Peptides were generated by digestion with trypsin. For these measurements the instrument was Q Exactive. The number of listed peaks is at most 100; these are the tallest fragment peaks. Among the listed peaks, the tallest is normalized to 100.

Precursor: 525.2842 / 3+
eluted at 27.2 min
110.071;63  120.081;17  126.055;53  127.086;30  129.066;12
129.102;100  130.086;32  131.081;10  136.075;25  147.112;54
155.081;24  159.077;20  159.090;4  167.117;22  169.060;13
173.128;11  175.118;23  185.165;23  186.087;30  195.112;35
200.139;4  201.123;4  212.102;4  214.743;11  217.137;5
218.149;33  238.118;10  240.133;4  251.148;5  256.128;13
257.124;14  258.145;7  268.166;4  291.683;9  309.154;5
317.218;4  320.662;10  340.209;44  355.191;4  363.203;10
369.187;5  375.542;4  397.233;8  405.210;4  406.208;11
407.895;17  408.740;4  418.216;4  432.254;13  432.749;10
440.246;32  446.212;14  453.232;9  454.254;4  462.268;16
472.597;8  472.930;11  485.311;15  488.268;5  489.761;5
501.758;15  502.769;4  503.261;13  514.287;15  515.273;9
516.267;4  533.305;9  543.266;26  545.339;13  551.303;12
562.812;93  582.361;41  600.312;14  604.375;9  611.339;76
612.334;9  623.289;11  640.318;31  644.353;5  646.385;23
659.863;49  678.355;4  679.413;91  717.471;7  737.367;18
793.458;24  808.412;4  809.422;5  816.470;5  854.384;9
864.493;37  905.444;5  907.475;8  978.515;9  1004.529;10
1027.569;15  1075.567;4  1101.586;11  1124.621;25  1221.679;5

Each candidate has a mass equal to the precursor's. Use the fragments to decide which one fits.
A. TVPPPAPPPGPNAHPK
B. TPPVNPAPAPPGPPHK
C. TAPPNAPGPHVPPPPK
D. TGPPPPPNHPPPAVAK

D: TGPPPPPNHPPPAVAK. Count the b and y ions that match: 2 for A, 2 for B, 2 for C and 19 for D.

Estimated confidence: very likely
Peak annotations:
- y1, 147.112
- y2, 218.149
- y3, 317.218
- y5, 485.311
- y6, 582.361
- y6++, 291.683
- y7, 679.413
- y7++, 340.209
- y8, 816.470
- y8++, 408.740
- y10, 1027.569
- y10++, 514.287
- y11, 1124.621
- y11++, 562.812
- y12, 1221.679
- y12++, 611.339
- y13++, 659.863
- y13+++, 440.246
- y14+++, 472.597
- b2, 159.077
- b3, 256.128
- y1-H2O, 129.102
- y1-NH3, 130.086
- y2-H2O, 200.139
- y2-NH3, 201.123
- b3-H2O, 238.118
- a2, 131.081
- int(GP-CO), 127.086
- int(GP), 155.081
- int(PP-CO), 167.117
- int(PP), 195.112
- int(PN), 212.102
- int(PAV), 268.166
- int(PPN), 309.154
- int(PPPA), 363.203
- int(PPPN), 406.208
- int(PPNH), 446.212
- int(PPPAV), 462.268
- int(PPPPN), 503.261
- int(PPPAVA), 533.305
- int(PPPNH), 543.266
- int(PPPPPN), 600.312
- int(PPPPNH), 640.318
- imm. H, 110.071
- y14+++ isotope, 472.930